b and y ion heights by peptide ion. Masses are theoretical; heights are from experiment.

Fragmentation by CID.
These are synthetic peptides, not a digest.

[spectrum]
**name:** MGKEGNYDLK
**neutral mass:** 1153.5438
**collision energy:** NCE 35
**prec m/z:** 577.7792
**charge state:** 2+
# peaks
189.069 : 2 b2
252.118 : 1 b5++
260.197 : 73 y2
309.139 : 1 b6++
317.164 : 11 b3
355.179 : 9 y6++
375.224 : 30 y3
390.671 : 6 b7++
419.701 : 1 y7++
446.207 : 21 b4
448.184 : 4 b8++
483.748 : 35 y8++
503.228 : 8 b5
504.726 : 15 b9++
512.259 : 21 y9++
538.287 : 12 y4
617.271 : 2 b6
652.330 : 4 y5
709.352 : 36 y6
780.334 : 79 b7
838.394 : 44 y7
895.361 : 100 b8
966.489 : 3 y8
1008.445 : 33 b9
1023.511 : 10 y9

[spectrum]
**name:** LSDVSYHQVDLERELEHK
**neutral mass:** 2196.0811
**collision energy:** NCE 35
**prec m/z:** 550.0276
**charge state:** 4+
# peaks
176.104 : 1 y4+++
201.123 : 7 b2
207.111 : 1 y3++
219.118 : 1 y5+++
284.172 : 3 y2
314.166 : 1 y7+++
316.150 : 2 b3
328.174 : 1 y5++
351.861 : 1 y8+++
390.203 : 1 y9+++
401.690 : 1 b7++
406.225 : 1 y6++
413.214 : 1 y3
415.219 : 2 b4
423.226 : 1 y10+++
465.719 : 1 b8++
465.912 : 1 y11+++
470.746 : 1 y7++
502.251 : 1 b5
515.254 : 1 b9++
526.298 : 1 y4
527.288 : 7 y8++
565.953 : 4 y13+++
572.767 : 2 b10++
584.801 : 1 y9++
594.964 : 22 y14+++
634.336 : 2 y10++
638.646 : 5 b16+++
655.341 : 1 y5
665.314 : 1 b6
666.329 : 100 y16+++
684.332 : 5 b17+++
693.830 : 3 b12++
695.340 : 84 y17+++
766.894 : 2 y12++
771.881 : 1 b13++
802.373 : 1 b7
811.442 : 1 y6
836.402 : 1 b14++
848.426 : 1 y13++
891.942 : 4 y14++
892.944 : 2 b15++
930.432 : 1 b8
940.485 : 1 y7
998.990 : 1 y16++
1042.506 : 1 y17++
1168.596 : 1 y9

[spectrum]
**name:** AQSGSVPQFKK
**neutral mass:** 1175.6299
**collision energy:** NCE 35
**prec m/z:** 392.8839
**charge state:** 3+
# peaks
138.108 : 1 y2++
147.113 : 1 y1
200.103 : 11 b2
275.208 : 1 y2
275.671 : 1 y4++
287.135 : 2 b3
324.197 : 5 y5++
373.732 : 1 y6++
417.248 : 1 y7++
422.276 : 1 y3
431.188 : 1 b5
445.758 : 8 y8++
489.274 : 100 y9++
530.257 : 1 b6
550.335 : 1 y4
553.304 : 2 y10++
647.388 : 1 y5
746.456 : 1 y6
833.488 : 1 y7
902.437 : 1 b9

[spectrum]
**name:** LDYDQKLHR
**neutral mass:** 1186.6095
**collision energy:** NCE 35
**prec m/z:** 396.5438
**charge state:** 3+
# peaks
175.119 : 9 y1
213.135 : 3 y3++
229.118 : 11 b2
277.182 : 5 y4++
312.178 : 4 y2
341.211 : 16 y5++
382.185 : 31 b6++
392.182 : 3 b3
398.725 : 1 y6++
425.262 : 8 y3
438.727 : 5 b7++
480.257 : 100 y7++
507.209 : 22 b4
507.256 : 22 b8++
537.770 : 64 y8++
553.357 : 1 y4
635.267 : 1 b5
681.415 : 1 y5
763.362 : 1 b6
796.442 : 1 y6
876.446 : 1 b7

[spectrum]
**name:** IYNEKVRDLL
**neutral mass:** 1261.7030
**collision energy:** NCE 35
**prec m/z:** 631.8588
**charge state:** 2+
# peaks
245.186 : 5 y2
277.155 : 15 b2
308.195 : 1 y5++
360.213 : 1 y3
372.242 : 12 y6++
374.205 : 1 b6++
391.198 : 12 b3
436.764 : 4 y7++
452.256 : 8 b7++
493.785 : 68 y8++
509.769 : 76 b8++
516.314 : 41 y4
520.240 : 15 b4
566.311 : 61 b9++
575.317 : 100 y9++
615.382 : 60 y5
648.335 : 3 b5
743.477 : 42 y6
747.404 : 16 b6
872.520 : 23 y7
903.505 : 7 b7
986.563 : 49 y8
1018.532 : 18 b8
1131.616 : 3 b9
1149.626 : 5 y9

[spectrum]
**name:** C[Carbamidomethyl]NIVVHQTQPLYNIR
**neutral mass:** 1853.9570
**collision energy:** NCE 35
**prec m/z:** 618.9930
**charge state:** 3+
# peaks
175.119 : 1 y1
201.627 : 1 y3++
275.081 : 11 b2
283.158 : 1 y4++
288.203 : 1 y2
362.184 : 1 b6++
388.165 : 67 b3
388.227 : 67 y6++
402.246 : 4 y3
426.213 : 3 b7++
452.256 : 3 y7++
476.737 : 10 b8++
487.233 : 6 b4
502.780 : 3 y8++
540.766 : 63 b9++
565.309 : 22 y4
586.302 : 9 b5
589.293 : 5 b10++
635.339 : 10 y10++
645.835 : 7 b11++
678.393 : 8 y5
684.873 : 20 y11++
723.361 : 5 b6
727.366 : 4 b12++
734.407 : 52 y12++
775.446 : 100 y6
784.388 : 1 b13++
790.949 : 62 y13++
840.930 : 2 b14++
847.970 : 5 y14++
851.419 : 2 b7
903.505 : 8 y7
952.467 : 6 b8
1004.552 : 4 y8
1080.526 : 19 b9
1132.611 : 1 y9

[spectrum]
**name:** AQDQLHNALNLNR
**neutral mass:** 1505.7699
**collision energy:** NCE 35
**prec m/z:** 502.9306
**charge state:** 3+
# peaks
175.119 : 1 y1
200.103 : 38 b2
258.648 : 3 y4++
289.162 : 9 y2
315.130 : 12 b3
315.190 : 12 y5++
347.169 : 4 b6++
350.709 : 1 y6++
402.246 : 23 y3
404.191 : 10 b7++
407.730 : 4 y7++
439.709 : 36 b8++
443.188 : 5 b4
476.260 : 29 y8++
496.251 : 1 b9++
516.289 : 100 y4
532.802 : 19 y9++
553.273 : 9 b10++
556.273 : 4 b5
596.831 : 17 y10++
609.815 : 7 b11++
629.373 : 30 y5
666.836 : 1 b12++
693.331 : 5 b6
700.410 : 8 y6
718.374 : 10 y12++
807.374 : 3 b7
814.453 : 8 y7
878.411 : 8 b8
951.512 : 2 y8
991.496 : 3 b9
1064.596 : 1 y9
1105.538 : 1 b10
1218.623 : 1 b11

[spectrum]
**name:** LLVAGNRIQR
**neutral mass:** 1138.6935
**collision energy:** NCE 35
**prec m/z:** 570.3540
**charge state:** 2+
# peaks
175.119 : 34 y1
227.175 : 60 b2
303.178 : 25 y2
326.244 : 19 b3
343.706 : 5 y5++
362.727 : 3 b7++
372.217 : 11 y6++
397.281 : 8 b4
407.736 : 15 y7++
416.262 : 28 y3
419.269 : 4 b8++
454.302 : 3 b5
457.270 : 50 y8++
483.298 : 8 b9++
513.812 : 29 y9++
686.406 : 3 y5
724.446 : 22 b7
743.427 : 15 y6
814.464 : 16 y7
837.531 : 16 b8
913.533 : 11 y8
965.589 : 100 b9
1026.617 : 1 y9

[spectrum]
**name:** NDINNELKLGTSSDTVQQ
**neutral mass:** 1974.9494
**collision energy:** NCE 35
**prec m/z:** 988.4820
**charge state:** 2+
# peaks
275.135 : 1 y2
343.161 : 8 b3
374.203 : 5 y3
457.204 : 4 b4
475.251 : 7 y4
556.291 : 3 b10++
571.247 : 9 b5
582.299 : 2 y11++
590.278 : 7 y5
677.310 : 12 y6
693.847 : 3 b13++
700.290 : 20 b6
703.362 : 3 y13++
751.360 : 5 b14++
760.384 : 4 y14++
764.342 : 17 y7
801.884 : 7 b15++
813.374 : 37 b7
817.405 : 9 y15++
851.418 : 15 b16++
865.390 : 39 y8
873.947 : 10 y16++
922.411 : 89 y9
931.461 : 5 y17++
941.469 : 47 b8
1035.495 : 81 y10
1054.553 : 100 b9
1111.574 : 26 b10
1163.590 : 64 y11
1212.622 : 24 b11
1276.674 : 34 y12
1299.654 : 19 b12
1386.686 : 20 b13
1405.717 : 10 y13
1501.713 : 19 b14
1519.760 : 11 y14
1602.761 : 10 b15
1633.803 : 12 y15
1701.829 : 72 b16
1746.887 : 1 y16
1829.888 : 4 b17
1861.914 : 1 y17